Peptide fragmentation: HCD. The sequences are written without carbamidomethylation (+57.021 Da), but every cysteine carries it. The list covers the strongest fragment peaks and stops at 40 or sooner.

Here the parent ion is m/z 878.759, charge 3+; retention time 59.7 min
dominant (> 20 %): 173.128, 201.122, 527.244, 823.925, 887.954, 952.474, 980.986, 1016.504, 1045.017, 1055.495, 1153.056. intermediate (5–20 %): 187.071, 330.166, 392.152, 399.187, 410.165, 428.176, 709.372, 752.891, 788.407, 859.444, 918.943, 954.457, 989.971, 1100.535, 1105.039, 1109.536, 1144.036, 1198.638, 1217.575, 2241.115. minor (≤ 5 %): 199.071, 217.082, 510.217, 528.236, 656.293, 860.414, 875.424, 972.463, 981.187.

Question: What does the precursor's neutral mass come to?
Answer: Subtract 1.00728 from the m/z and multiply the result by 3: 2633.255 Da.

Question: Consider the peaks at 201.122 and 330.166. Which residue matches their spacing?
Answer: For a gap of 129.044, the match is glutamate (E), with residue mass 129.043.

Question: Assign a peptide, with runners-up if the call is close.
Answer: SLESEGAGEGAAASPELSALEEAFRR [0.99]

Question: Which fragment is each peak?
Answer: a2 at 173.128, internal EG at 187.071, internal ES-H2O at 199.071, b2 at 201.122, internal ES at 217.082, b3 at 330.166, b4-H2O at 399.187, y12++ at 709.372, y13++ at 752.891, y14++ at 788.407, y15++ at 823.925, y16++ at 859.444, y17++ at 887.954, y18++ at 952.474, y19++ at 980.986, y20++ at 1016.504, y21++ at 1045.017, y22-H2O++ at 1100.535, y22++ at 1109.536, y23++ at 1153.056, y24++ at 1217.575

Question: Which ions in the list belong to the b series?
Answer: b2 and b3.

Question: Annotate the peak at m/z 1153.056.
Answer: Ion: y23++. m/z: 1153.056. Corresponds to the last 23 residues (SEGAGEGAAASPELSALEEAFRR), charge 2+.

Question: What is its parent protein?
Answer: Tubulin polymerization-promoting protein (TPPP, O94811), residues 32 to 57.

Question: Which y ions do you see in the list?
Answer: y12, y13, y14, y15, y16, y17, y18, y19, y20, y21, y22, y23 and y24.